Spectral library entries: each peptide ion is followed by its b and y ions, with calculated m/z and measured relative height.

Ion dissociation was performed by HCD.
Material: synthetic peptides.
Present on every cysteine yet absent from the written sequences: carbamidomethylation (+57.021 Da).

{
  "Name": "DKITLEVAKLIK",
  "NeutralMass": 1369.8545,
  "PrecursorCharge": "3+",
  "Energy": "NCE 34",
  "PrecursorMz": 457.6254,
  "peakList": [[147.113, 74, "y1"], [187.144, 95, "y3²⁺"], [229.634, 1, "b4²⁺"], [244.129, 52, "b2"], [251.192, 3, "y4²⁺"], [260.197, 44, "y2"], [286.710, 16, "y5²⁺"], [336.244, 24, "y6²⁺"], [350.697, 3, "b6²⁺"], [357.213, 36, "b3"], [373.281, 40, "y3"], [400.766, 10, "y7²⁺"], [457.308, 37, "y8²⁺"], [458.261, 49, "b4"], [501.376, 36, "y4"], [507.832, 56, "y9²⁺"], [556.340, 9, "b10²⁺"], [564.374, 38, "y10²⁺"], [571.345, 39, "b5"], [572.413, 100, "y5"], [628.421, 2, "y11²⁺"], [671.481, 72, "y6"], [700.388, 27, "b6"], [799.456, 8, "b7"], [800.524, 69, "y7"], [870.493, 7, "b8"], [913.608, 29, "y8"], [998.588, 3, "b9"], [1014.656, 15, "y9"], [1111.672, 2, "b10"]]
}

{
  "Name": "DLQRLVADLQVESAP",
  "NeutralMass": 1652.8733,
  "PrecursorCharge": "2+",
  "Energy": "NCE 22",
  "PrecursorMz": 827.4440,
  "peakList": [[116.071, 32, "y1"], [187.108, 14, "y2"], [229.118, 6, "b2"], [274.140, 9, "y3"], [357.177, 10, "b3"], [403.182, 9, "y4"], [456.251, 4, "b8²⁺"], [502.251, 7, "y5"], [512.793, 9, "b9²⁺"], [513.278, 4, "b4"], [576.822, 53, "b10²⁺"], [626.356, 100, "b11²⁺"], [626.362, 100, "b5"], [630.309, 4, "y6"], [690.878, 58, "b12²⁺"], [734.394, 30, "b13²⁺"], [769.912, 28, "b14²⁺"], [769.930, 28, "y14²⁺"], [796.468, 23, "b7"], [911.495, 20, "b8"], [929.457, 3, "y9"], [1024.579, 32, "b9"], [1152.637, 42, "b10"], [1251.706, 22, "b11"], [1380.748, 12, "b12"], [1467.780, 9, "b13"], [1538.817, 15, "b14"]]
}

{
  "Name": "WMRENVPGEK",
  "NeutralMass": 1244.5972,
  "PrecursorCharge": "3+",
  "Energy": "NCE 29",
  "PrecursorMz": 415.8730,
  "peakList": [[147.113, 30, "y1"], [215.618, 18, "y4²⁺"], [276.155, 8, "y2"], [302.139, 9, "b4²⁺"], [333.177, 26, "y3"], [359.160, 6, "b5²⁺"], [430.230, 100, "y4"], [464.746, 10, "y8²⁺"], [529.298, 1, "y5"], [530.266, 78, "y9²⁺"], [717.314, 48, "b5"], [772.384, 4, "y7"], [816.382, 4, "b6"], [913.435, 13, "b7"]]
}

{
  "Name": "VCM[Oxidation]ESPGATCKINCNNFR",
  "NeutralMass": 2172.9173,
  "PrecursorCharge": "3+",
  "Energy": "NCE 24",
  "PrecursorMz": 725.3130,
  "peakList": [[175.119, 1, "y1"], [260.106, 38, "b2"], [322.187, 1, "y2"], [407.142, 6, "b3"], [412.677, 1, "y6²⁺"], [436.230, 1, "y3"], [469.219, 1, "y7²⁺"], [533.267, 2, "y8²⁺"], [536.184, 7, "b4"], [550.273, 1, "y4"], [613.282, 3, "y9²⁺"], [623.216, 10, "b5"], [663.806, 8, "y10²⁺"], [675.796, 2, "b12²⁺"], [699.324, 3, "y11²⁺"], [710.304, 4, "y5"], [727.835, 7, "y12²⁺"], [732.818, 1, "b13²⁺"], [776.361, 100, "y13²⁺"], [819.877, 43, "y14²⁺"], [824.347, 9, "y6"], [848.328, 2, "b8"], [884.399, 36, "y15²⁺"], [937.431, 6, "y7"], [957.916, 92, "y16²⁺"], [1037.932, 5, "y17²⁺"], [1065.526, 1, "y8"], [1225.557, 1, "y9"], [1326.604, 1, "y10"], [1551.715, 1, "y13"]]
}

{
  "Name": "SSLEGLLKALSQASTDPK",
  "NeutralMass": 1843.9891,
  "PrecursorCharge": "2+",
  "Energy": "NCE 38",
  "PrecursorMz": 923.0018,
  "peakList": [[147.113, 19, "y1"], [175.071, 4, "b2"], [244.166, 100, "y2"], [288.155, 4, "b3"], [460.240, 3, "y4"], [474.219, 8, "b5"], [547.272, 8, "y5"], [587.304, 12, "b6"], [618.309, 4, "y6"], [700.388, 5, "b7"], [833.400, 8, "y8"], [899.520, 15, "b9"], [946.484, 8, "y9"], [1012.604, 5, "b10"], [1017.521, 15, "y10"], [1145.616, 12, "y11"], [1258.700, 6, "y12"], [1601.838, 6, "b16"]]
}

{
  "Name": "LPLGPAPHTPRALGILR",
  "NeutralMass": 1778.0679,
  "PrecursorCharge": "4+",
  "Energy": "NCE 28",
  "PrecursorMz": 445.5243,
  "peakList": [[175.119, 10, "y1"], [211.144, 40, "b2"], [410.919, 28, "y11³⁺"], [448.295, 14, "y8²⁺"], [466.949, 38, "y13³⁺"], [485.956, 100, "y14³⁺"], [498.819, 24, "y9²⁺"], [523.651, 53, "y15³⁺"], [556.002, 54, "y16³⁺"], [567.349, 16, "y10²⁺"], [615.875, 46, "y11²⁺"], [651.394, 21, "y12²⁺"], [699.920, 27, "y13²⁺"], [728.431, 71, "y14²⁺"], [784.973, 23, "y15²⁺"]]
}

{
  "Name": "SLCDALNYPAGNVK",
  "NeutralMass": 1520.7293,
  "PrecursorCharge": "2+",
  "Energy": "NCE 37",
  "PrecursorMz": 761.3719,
  "peakList": [[147.113, 8, "y1"], [201.123, 17, "b2"], [246.181, 7, "y2"], [360.224, 9, "y3"], [361.154, 7, "b3"], [374.703, 1, "y7²⁺"], [417.246, 25, "y4"], [476.181, 6, "b4"], [488.283, 9, "y5"], [547.218, 5, "b5"], [585.336, 100, "y6"], [660.302, 1, "b6"], [748.399, 22, "y7"], [774.345, 1, "b7"], [862.442, 15, "y8"], [937.408, 1, "b8"], [975.526, 8, "y9"], [1046.563, 5, "y10"], [1161.590, 4, "y11"], [1321.620, 2, "y12"]]
}